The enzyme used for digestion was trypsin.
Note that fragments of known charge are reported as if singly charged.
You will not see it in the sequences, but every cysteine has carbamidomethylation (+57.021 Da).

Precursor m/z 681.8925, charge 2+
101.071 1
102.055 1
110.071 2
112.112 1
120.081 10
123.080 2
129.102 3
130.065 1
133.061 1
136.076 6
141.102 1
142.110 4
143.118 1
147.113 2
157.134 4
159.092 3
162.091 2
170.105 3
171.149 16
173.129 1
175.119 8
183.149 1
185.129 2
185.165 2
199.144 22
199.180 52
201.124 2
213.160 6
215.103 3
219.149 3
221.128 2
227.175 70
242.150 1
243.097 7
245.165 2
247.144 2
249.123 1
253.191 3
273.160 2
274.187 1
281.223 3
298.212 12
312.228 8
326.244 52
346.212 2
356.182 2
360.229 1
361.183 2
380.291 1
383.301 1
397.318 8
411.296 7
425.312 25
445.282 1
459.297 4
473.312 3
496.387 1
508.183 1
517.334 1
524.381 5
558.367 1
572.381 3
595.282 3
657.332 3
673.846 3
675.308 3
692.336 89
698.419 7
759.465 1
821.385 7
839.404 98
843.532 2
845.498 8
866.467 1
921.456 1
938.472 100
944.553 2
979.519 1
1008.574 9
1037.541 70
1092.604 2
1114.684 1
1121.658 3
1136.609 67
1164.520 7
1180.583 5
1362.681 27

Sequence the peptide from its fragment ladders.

Charge 2+ and m/z 681.8925 put the neutral mass of the precursor at 1361.770 Da.

y series, read from the C-terminus, beginning at water plus a proton (19.018):
y1 175.119: +156.101 = R
y ion 361.183: +186.064 = a gap that could be W, or A + D, or E + G
y ion 595.282: +234.099 = a gap that could be A + Y, or F + S, or H + P
y ion 692.336: +97.054 = P
y ion 839.404: +147.068 = F
y ion 938.472: +99.068 = V
y ion 1037.541: +99.069 = V
y ion 1136.609: +99.068 = V
Remainder from the last y ion to MH+: 226.17 = maybe L/I + L/I

Beginning at a proton (1.007), read the b ions from the N-terminus:
b2 227.175: +226.168 = maybe L/I + L/I
b3 326.244: +99.069 = V
b4 425.312: +99.068 = V
b5 524.381: +99.069 = V

So far the sequence reads (226.168 Da)VVVFP(234.099 Da)(186.064 Da)R, with masses in place of the unread parts.

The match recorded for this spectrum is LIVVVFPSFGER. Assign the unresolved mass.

Gap 226.168 -> LI (226.168)
Gap 234.099 -> SF (234.100)
Gap 186.064 -> GE (186.064)
Total: 1361.771 Da calculated, 1361.770 Da from the precursor.

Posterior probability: 0.99
Labelled peaks: 938.472: y8, 839.404: y7, 692.336: y6, 227.175: b2, 1037.541: y9, 1136.609: y10, 199.180: a2, 326.244: b3, 425.312: b4, 199.144: int VV, 171.149: int VV-CO, 298.212: int VVV, 120.081: F immonium, 175.119: y1, 397.318: a4, 312.228: int IVV, 411.296: int IVVV, 213.160: int IV, 524.381: b5, 675.308: y6-NH3, 595.282: y5, 219.149: int VF-CO, 185.165: int IV-CO, 346.212: int VVF, 247.144: int VF, 361.183: y3, 102.055: E immonium, 496.387: a5, 445.282: int VVVF